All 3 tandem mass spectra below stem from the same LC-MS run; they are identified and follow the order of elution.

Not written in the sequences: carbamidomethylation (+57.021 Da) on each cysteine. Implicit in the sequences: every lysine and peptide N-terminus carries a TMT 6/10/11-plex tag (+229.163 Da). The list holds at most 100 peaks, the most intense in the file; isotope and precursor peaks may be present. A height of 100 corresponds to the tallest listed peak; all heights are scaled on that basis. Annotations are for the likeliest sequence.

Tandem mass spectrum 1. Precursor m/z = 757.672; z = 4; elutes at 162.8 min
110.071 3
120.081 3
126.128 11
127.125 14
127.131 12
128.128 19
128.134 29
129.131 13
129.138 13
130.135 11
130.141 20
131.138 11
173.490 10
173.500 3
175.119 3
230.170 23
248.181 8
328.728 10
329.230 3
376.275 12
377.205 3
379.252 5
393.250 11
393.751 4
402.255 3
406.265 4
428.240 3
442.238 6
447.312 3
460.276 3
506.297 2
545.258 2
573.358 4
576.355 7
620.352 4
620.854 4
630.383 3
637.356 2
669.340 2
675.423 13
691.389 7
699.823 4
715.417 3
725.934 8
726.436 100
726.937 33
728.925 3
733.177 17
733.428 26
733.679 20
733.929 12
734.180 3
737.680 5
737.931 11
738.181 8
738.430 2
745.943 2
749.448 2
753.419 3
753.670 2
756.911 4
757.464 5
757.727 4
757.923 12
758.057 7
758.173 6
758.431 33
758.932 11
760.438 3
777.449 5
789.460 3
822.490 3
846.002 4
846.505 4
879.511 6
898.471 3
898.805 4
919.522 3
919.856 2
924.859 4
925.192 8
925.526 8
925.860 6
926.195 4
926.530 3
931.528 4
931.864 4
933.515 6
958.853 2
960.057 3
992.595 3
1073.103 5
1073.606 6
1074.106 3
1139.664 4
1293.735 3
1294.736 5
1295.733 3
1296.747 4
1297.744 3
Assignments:
  126.128 tag reporter
  127.125 tag reporter
  127.131 tag reporter
  128.128 tag reporter
  128.134 tag reporter
  129.131 tag reporter
  129.138 tag reporter
  130.135 tag reporter
  130.141 tag reporter
  131.138 tag reporter
  230.170 whole tag
  328.728 b2-H3PO4++
  329.230 b2-H3PO4++ iso1
  376.275 y1
  393.250 b3-H3PO4++
  393.751 b3-H3PO4++ iso1
  442.238 b3++
  447.312 y2
  506.297 b5-H3PO4++
  576.355 y3
  620.352 b7-H3PO4++
  620.854 b7-H3PO4++ iso1
  669.340 b7++
  715.417 internal KEID
  726.436 a2
  733.177 prec-H3PO4++++
  733.428 prec-H3PO4++++ iso1
  733.679 prec-H3PO4++++ iso2
  733.929 prec-H3PO4++++ iso3
  745.943 y9++
  753.419 prec-NH3++++
  753.670 prec-NH3++++ iso1
  789.460 y10++
  846.002 y11++
  846.505 y11++ iso1
  933.515 y6
  960.057 y13++
  1073.103 y15++
  1073.606 y15++ iso1
  1074.106 y15++ iso2
Top candidate: KS(ph)EPELDLSSIKEIDEAK
Match confidence: firm
Also possible: none
PTMs: phosphorylation on S2; Elemental formula: C119[13C]16H228N25[15N]4O45P; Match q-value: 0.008

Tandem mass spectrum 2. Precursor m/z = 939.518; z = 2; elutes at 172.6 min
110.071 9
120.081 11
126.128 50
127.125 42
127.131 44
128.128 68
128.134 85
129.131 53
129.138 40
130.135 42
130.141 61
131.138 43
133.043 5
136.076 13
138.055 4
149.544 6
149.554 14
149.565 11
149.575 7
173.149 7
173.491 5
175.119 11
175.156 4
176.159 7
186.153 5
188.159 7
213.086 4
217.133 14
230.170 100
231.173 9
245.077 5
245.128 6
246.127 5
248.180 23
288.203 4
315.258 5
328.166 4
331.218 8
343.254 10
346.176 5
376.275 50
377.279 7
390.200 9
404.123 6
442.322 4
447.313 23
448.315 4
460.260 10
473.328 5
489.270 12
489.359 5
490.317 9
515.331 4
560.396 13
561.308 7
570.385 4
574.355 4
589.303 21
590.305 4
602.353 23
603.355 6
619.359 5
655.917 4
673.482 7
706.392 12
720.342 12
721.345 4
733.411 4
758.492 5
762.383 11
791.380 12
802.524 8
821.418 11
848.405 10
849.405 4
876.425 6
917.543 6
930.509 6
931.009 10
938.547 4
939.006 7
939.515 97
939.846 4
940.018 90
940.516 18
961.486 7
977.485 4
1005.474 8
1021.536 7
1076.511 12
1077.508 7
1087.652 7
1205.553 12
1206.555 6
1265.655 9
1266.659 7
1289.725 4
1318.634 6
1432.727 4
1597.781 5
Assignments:
  126.128 tag reporter
  127.125 tag reporter
  127.131 tag reporter
  128.128 tag reporter
  128.134 tag reporter
  129.131 tag reporter
  129.138 tag reporter
  130.135 tag reporter
  130.141 tag reporter
  131.138 tag reporter
  230.170 whole tag
  231.173 whole tag iso1
  331.218 b1
  376.275 y1
  377.279 y1 iso1
  447.313 y2
  448.315 y2 iso1
  460.260 b2
  560.396 y3
  561.308 a3
  589.303 b3
  590.305 b3 iso1
  673.482 y4
  720.342 b4
  721.345 b4 iso1
  791.380 b5
  802.524 y5
  848.405 b6
  849.405 b6 iso1
  917.543 y6
  930.509 prec-H2O++
  931.009 prec-NH3++
  939.515 prec++
  940.018 prec++ iso1
  940.516 prec++ iso2
  961.486 b7
  1076.511 b8
  1077.508 b8 iso1
  1087.652 y8
  1205.553 b9
  1206.555 b9 iso1
  1289.725 y10
  1318.634 b10
Top candidate: TEEMAGLDEIIAK
Match confidence: firm
Also possible: none
PTMs: only the fixed ones; Elemental formula: C76[13C]8H142N16[15N]2O27S; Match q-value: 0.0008

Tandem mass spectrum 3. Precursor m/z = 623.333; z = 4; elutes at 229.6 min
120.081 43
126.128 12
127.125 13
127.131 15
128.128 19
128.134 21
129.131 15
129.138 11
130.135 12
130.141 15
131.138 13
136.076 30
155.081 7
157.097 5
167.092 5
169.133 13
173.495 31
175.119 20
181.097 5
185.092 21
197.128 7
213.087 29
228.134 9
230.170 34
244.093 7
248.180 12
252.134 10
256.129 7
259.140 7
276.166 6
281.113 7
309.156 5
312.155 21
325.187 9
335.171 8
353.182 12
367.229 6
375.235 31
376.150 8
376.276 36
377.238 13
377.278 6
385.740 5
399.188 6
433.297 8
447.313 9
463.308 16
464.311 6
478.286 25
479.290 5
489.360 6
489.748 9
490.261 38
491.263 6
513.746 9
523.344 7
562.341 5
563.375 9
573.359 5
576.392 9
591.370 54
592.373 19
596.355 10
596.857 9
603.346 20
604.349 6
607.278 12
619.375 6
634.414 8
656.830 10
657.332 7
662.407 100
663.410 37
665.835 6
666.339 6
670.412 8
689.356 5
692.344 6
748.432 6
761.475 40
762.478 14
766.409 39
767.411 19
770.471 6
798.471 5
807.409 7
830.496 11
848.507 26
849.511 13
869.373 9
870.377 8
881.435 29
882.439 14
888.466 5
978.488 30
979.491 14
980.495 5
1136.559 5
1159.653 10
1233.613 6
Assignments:
  120.081 immonium F
  126.128 tag reporter
  127.125 tag reporter
  127.131 tag reporter
  128.128 tag reporter
  128.134 tag reporter
  129.131 tag reporter
  129.138 tag reporter
  130.135 tag reporter
  130.141 tag reporter
  131.138 tag reporter
  136.076 immonium Y
  155.081 internal PG
  157.097 internal SP-CO
  169.133 internal PV-CO
  175.119 y1
  185.092 internal SP
  197.128 internal PV
  213.087 internal DP
  230.170 whole tag
  252.134 internal PPG
  256.129 internal PGT
  259.140 y2-NH3
  276.166 y2
  312.155 internal PVD
  353.182 internal PPGT
  375.235 y3
  376.150 internal PDY
  377.238 b1
  399.188 internal SPVD
  478.286 b2
  479.290 b2 iso1
  489.748 y8++
  490.261 y4
  491.263 y4 iso1
  563.375 a3
  573.359 b3-H2O
  591.370 b3
  592.373 b3 iso1
  603.346 y5
  604.349 y5 iso1
  634.414 a4
  656.830 y12-H2O++
  657.332 y12-H2O++ iso1
  662.407 b4
  663.410 b4 iso1
  665.835 y12++
  666.339 y12++ iso1
  761.475 b5
  762.478 b5 iso1
  766.409 y6
  767.411 y6 iso1
  830.496 b6-H2O
  848.507 b6
  849.511 b6 iso1
  881.435 y7
  882.439 y7 iso1
  978.488 y8
  979.491 y8 iso1
  980.495 y8 iso2
  1136.559 y10
  1159.653 b9
  1233.613 y11
Top candidate: FTLAVSPVDPPGTPDYIDVTR via the M+1 peak
Match confidence: firm
Also possible: none
PTMs: only the fixed ones; Elemental formula: C111[13C]4H178N25[15N]O35; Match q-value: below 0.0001

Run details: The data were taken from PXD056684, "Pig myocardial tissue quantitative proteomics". Origin (species): Sus scrofa domesticus. Sample details: strain: Large White; material: myocardial tissue. The peptides come from proteins digested with trypsin. Data were collected with HCD fragmentation on Orbitrap Fusion.